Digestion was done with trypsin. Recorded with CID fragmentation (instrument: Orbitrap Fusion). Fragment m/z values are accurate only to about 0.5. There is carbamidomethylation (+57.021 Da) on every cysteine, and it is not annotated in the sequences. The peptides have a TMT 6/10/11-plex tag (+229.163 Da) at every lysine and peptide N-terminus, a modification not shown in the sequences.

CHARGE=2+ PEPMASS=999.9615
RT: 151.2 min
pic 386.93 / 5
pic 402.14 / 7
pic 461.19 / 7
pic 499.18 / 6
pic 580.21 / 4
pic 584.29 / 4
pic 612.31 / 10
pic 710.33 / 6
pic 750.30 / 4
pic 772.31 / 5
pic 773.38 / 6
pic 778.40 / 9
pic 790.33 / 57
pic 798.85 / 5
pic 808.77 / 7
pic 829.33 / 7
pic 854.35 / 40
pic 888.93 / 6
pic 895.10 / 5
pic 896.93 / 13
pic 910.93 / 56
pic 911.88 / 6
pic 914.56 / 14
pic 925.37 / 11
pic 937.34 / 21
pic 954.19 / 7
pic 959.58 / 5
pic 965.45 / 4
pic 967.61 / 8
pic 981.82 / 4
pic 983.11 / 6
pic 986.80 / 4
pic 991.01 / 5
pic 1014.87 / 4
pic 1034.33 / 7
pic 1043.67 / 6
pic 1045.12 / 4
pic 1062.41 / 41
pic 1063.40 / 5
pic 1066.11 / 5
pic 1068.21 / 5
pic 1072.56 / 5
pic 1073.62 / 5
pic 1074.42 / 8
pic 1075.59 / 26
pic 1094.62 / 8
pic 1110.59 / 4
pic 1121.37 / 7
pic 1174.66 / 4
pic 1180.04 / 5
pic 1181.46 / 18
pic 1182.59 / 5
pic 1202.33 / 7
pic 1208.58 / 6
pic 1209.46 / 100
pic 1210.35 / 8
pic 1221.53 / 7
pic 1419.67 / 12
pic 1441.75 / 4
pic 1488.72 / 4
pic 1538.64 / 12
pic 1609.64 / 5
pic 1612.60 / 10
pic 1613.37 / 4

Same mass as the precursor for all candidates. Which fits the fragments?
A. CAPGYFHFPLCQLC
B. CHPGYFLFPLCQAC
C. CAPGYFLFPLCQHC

Option A, CAPGYFHFPLCQLC.

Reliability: 0.99
Marked peaks:
580.21: y4
790.33: y6
937.34: y7
1074.42: y8
1221.53: y9
1538.64: y12
1609.64: y13
461.19: b2
778.40: b5
925.37: b6
1062.41: b7
1209.46: b8
1419.67: b10
854.35: b12^2
910.93: b13^2
402.14: y3-H2O
772.31: y6-H2O
773.38: y6-NH3
750.30: a5
1181.46: a8
991.01: p-H2O^2
1063.40: b7+i
1210.35: b8+i